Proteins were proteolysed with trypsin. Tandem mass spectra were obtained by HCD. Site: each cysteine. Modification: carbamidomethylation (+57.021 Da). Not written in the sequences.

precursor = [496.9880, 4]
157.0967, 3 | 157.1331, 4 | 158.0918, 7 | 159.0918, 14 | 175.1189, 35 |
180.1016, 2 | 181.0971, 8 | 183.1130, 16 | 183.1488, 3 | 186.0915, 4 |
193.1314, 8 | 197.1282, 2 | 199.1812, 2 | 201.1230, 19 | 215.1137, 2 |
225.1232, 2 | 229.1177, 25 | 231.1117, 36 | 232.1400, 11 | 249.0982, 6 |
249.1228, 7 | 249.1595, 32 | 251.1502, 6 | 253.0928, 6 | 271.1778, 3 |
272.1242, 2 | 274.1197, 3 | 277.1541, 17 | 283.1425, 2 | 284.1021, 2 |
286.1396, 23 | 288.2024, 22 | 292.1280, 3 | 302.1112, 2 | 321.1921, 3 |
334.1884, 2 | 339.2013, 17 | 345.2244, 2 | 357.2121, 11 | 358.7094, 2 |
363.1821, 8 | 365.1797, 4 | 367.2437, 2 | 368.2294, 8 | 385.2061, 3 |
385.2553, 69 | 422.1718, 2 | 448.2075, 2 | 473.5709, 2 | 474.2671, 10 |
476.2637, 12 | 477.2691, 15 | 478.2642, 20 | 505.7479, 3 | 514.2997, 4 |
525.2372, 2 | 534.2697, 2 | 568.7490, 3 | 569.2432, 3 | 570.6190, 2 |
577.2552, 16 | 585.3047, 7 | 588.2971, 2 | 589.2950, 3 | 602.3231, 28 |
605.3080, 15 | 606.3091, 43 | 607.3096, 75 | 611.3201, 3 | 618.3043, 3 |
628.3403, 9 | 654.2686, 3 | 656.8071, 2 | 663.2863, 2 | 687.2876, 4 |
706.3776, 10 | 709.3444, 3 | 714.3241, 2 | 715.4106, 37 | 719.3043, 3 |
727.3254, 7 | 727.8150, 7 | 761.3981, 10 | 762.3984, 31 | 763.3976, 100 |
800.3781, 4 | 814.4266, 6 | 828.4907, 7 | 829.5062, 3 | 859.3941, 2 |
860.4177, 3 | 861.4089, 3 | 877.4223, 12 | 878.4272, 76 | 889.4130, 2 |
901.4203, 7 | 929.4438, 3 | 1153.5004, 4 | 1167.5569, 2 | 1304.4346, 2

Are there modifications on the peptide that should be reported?
No, none to report.

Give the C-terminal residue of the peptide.
Arginine, i.e. R.

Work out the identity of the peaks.
  175.1189 y1
  288.2024 y2
  385.2553 y3
  193.1314 y3++
  514.2997 y4
  628.3403 y5
  814.4266 y6
  929.4438 y7
  1167.5569 y9
  709.3444 y11++
  158.0918 y1-NH3
  271.1778 y2-NH3
  367.2437 y3-H2O
  368.2294 y3-NH3
  611.3201 y5-NH3
  525.2372 y8-NH3++
  422.1718 b3-H2O
  687.2876 b5-H2O
  800.3781 b6-H2O
  901.4203 b7-H2O
  1153.5004 b9-H2O
  577.2552 b9-H2O++
  727.3254 b11-H2O++
  727.8150 b11-NH3++
  249.1228 a2
  159.0918 imm(W)

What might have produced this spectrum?
1) EFYQHLTHDWNEPLR (confidence 0.99)
Probable second peptide in the scan: YLIQELGR, 2+, precursor 496.28. Ions: y2 232.1400, b2 277.1541, y3 345.2244, y4 474.2671, y5 602.3231, y6 715.4106, y7 828.4907